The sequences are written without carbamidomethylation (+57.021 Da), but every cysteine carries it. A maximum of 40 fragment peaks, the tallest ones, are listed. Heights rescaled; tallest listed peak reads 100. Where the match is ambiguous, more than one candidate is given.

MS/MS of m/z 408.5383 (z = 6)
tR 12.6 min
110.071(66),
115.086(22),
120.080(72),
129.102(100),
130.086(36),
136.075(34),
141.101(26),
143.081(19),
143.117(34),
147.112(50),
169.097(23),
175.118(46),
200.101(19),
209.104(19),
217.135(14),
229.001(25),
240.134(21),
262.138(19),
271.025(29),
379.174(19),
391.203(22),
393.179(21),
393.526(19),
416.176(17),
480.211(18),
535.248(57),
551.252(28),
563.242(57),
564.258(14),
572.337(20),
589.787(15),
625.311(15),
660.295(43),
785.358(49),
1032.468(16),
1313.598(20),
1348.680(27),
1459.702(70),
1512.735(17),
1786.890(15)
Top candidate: GDKDFPPAAAQVAHQKPHASMDK
Reliability: secure, 99%
Close rivals: nothing close
Formula: C106H164N32O33S
Monoisotopic mass: 2445.1859 Da
Error: +0.1 ppm
Explained intensity: 77%
Species: Mus musculus
Precursor neutral mass: 2445.186 Da
Fragment ions:
129.10  y1-H2O+
120.08  immonium F
1459.70  y13-NH3+
110.07  immonium H
535.25  a5+
563.24  b5+
147.11  y1+
785.36  y7+
660.30  b6+
130.09  y1-NH3+
551.25  y5+
1348.68  y12+
141.10  internal PA-CO
169.10  internal PA
115.09  internal AA-CO
240.13  internal PAA
393.18  y3+
143.08  internal AA
200.10  internal AQ
209.10  internal AH
393.53  y10+++
262.14  y2+
379.17  b7++
480.21  y4+
416.18  b4+
589.79  y10++
625.31  y11++
1786.89  y17+

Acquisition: Sample origin: Mus musculus. Enzyme used for proteolysis: trypsin. Data acquired on Orbitrap Exploris 480.